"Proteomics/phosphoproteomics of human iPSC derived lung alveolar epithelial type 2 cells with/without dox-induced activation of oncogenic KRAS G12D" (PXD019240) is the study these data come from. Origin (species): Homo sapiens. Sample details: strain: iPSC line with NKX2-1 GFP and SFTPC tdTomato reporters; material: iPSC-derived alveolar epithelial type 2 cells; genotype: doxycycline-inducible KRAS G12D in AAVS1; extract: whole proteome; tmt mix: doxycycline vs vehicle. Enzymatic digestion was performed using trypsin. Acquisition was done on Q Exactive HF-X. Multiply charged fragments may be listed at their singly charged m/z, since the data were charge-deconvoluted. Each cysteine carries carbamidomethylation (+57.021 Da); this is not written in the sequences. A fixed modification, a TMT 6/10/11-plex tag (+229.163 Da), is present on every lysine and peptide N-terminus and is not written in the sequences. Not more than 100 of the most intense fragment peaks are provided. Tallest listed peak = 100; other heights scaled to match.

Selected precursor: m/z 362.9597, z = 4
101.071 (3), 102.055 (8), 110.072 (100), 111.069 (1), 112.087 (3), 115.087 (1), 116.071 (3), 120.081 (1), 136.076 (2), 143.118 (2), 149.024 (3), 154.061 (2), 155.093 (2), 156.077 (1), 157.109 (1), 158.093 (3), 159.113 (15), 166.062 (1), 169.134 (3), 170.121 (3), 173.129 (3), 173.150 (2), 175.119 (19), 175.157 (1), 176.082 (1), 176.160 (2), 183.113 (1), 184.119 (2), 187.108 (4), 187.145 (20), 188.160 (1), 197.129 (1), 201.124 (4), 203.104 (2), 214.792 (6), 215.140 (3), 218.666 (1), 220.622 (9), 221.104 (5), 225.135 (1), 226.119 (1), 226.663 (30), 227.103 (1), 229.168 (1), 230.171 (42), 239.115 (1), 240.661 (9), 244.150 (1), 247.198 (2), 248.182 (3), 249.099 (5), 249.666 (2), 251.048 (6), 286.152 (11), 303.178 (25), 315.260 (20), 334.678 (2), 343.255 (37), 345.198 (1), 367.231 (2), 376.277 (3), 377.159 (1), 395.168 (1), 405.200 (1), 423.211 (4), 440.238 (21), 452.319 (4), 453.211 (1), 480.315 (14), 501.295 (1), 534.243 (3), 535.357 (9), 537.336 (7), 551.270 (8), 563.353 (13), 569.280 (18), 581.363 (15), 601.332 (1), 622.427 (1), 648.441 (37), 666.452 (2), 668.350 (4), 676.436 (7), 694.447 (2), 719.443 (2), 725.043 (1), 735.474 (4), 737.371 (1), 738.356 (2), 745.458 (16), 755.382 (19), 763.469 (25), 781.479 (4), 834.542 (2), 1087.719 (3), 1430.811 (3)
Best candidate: LHTLSVEHQR (secure)
Modified residues: only the fixed ones
Elemental formula: C60[13C]4H106N19[15N]O18
Matched intensity: 73%
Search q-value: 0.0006
Measured neutral mass: 1447.810 Da
Order not fixed by the main ion series: none
What each peak is: y1 175.119 | y2 303.178 | y3 440.238 | y3^2+ 220.622 | y4 569.280 | y5 668.350 | y5^2+ 334.678 | y6 755.382 | b1 343.255 | b2 480.315 | b2^2+ 240.661 | b3 581.363 | b4 694.447 | b5 781.479 | y1-H2O 157.109 | y1-NH3 158.093 | y2-NH3 286.152 | y3-NH3 423.211 | y4-H2O 551.270 | y6-H2O 737.371 | y6-NH3 738.356 | b3-H2O 563.353 | b4-H2O 676.436 | b5-H2O 763.469 | a1 315.260 | a2 452.319 | a4 666.452 | internal-SV-CO 159.113 | internal-LS-CO 173.129 | internal-LS-H2O 183.113 | internal-SV 187.108 | internal-TL-CO 187.145 | internal-TL-H2O 197.129 | internal-LS 201.124 | internal-TL 215.140 | internal-HT-H2O 221.104 | internal-HT 239.115 | internal-EHQ-H2O 377.159 | internal-EHQ 395.168 | internal-SVEH 453.211 | immonium Q 101.071 | immonium E 102.055 | immonium H 110.072 | immonium R-NH3 112.087 | whole tag 230.171